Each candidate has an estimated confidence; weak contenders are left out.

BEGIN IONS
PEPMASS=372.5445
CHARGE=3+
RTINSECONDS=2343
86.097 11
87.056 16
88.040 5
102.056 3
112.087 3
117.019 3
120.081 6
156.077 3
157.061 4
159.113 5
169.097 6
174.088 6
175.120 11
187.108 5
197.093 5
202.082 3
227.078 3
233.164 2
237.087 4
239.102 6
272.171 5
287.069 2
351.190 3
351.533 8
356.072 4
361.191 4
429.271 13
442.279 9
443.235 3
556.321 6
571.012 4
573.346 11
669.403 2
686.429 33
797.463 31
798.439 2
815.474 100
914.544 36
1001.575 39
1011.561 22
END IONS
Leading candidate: NSVELIRER
Certainty: near certain
PTMs: none | Chemical formula: C46H82N16O16 | Precursor error: +2.0 ppm | Intensity explained: 74% | Backbone bonds with an ion: 6 of 8 | Protein's organism: Homo sapiens | Observed mass: 1114.612 Da | Residues the ladder does not order: I6-E8
Ions assigned: imm(L/I) (86.097), a1 (87.056), imm(E) (102.056), imm(R-NH3) (112.087), int SV-CO (159.113), int SV-H2O (169.097), a2 (174.088), y1 (175.120), int SV (187.108), b2 (202.082), y3-NH3 (443.235), y4-NH3 (556.321), y4 (573.346), y5-NH3 (669.403), y5 (686.429), y6-H2O (797.463), y6-NH3 (798.439), y6 (815.474), y7 (914.544), y8 (1001.575)

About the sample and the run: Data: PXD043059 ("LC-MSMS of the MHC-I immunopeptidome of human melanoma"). Organism: Homo sapiens. Recorded for this sample: extract: MHC class I immunoprecipitated peptides. Data were acquired on peptides that had not been treated with a protease. The instrument was orbitrap.